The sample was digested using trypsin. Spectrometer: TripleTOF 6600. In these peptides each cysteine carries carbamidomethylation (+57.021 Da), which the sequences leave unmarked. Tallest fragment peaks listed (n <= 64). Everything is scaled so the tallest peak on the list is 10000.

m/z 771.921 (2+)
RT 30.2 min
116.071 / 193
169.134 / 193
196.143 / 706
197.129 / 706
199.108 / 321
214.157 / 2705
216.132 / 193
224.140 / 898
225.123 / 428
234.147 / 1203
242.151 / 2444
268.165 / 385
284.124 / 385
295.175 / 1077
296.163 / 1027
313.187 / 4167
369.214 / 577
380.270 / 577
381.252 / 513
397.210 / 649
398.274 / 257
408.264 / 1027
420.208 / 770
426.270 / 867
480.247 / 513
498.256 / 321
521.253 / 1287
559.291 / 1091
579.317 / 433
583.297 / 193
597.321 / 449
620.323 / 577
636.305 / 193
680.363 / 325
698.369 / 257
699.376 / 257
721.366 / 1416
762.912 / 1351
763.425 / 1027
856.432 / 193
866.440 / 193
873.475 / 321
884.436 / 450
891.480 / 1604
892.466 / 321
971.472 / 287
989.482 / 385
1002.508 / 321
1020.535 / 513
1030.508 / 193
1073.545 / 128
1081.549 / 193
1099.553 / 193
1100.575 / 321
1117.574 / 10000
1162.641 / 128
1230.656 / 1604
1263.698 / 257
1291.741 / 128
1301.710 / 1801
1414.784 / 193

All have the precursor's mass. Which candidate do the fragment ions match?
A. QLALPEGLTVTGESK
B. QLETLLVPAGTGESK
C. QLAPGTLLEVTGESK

The answer is A, QLALPEGLTVTGESK. b and y ions with a match: 15 for A, 6 for B and 9 for C.

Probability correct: 0.99
Fragment matches:
214.157  a2
216.132  y2-H2O
224.140  b2-H2O
225.123  b2-NH3
234.147  y2
242.151  b2
284.124  int PEG
295.175  b3-H2O
296.163  b3-NH3
313.187  b3
397.210  int LPEG
398.274  a4
408.264  b4-H2O
420.208  y4
426.270  b4
498.256  int PEGLT
521.253  y5
559.291  y11++
597.321  int PEGLTV
620.323  y6
699.376  y14-NH3++
721.366  y7
762.912  precursor-H2O++
873.475  y9-H2O
891.480  y9
1002.508  y10-H2O
1020.535  y10
1099.553  y11-H2O
1117.574  y11
1162.641  b12-H2O
1230.656  y12
1301.710  y13
1414.784  y14